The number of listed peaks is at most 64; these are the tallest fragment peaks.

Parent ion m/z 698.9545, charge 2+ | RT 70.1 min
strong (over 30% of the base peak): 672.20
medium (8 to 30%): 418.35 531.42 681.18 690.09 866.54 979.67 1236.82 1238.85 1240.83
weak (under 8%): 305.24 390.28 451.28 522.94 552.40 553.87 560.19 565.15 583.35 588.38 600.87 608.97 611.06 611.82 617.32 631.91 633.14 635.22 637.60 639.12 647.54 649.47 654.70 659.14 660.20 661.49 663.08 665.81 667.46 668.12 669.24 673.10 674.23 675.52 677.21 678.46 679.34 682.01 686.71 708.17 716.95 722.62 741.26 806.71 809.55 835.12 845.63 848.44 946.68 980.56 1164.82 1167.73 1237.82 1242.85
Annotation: 451.28 y1; 552.40 y2; 722.62 y4; 809.55 y5; 866.54 y6; 979.67 y7; 418.35 b1; 531.42 b2; 588.38 b3; 675.52 b4; 845.63 b6; 946.68 b7; 390.28 a1; 690.09 p-H2O++; 980.56 y7 isotope
Sequences that fit:
1. [TMTpro]-ILGSGLTK[TMTpro] (prob. 0.99)
Molecular formula: C51[13C]14H115N11[15N]4O17
Mass error: -0.1 ppm
Intensity explained: 31%
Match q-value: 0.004
From protein: T-complex protein 1 subunit theta (CCT8, Q7K3J0)
Location: 207-214
Protein's organism: Drosophila melanogaster

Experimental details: This one is from Drosophila melanogaster. Conditions of this sample: material: larval brain; extract: streptavidin pull-down of biotinylated proteins. The digesting enzyme was trypsin. MS/MS on Orbitrap Fusion Lumos, fragmentation by CID. Fragments were measured at unit resolution, so match them within 0.5 m/z.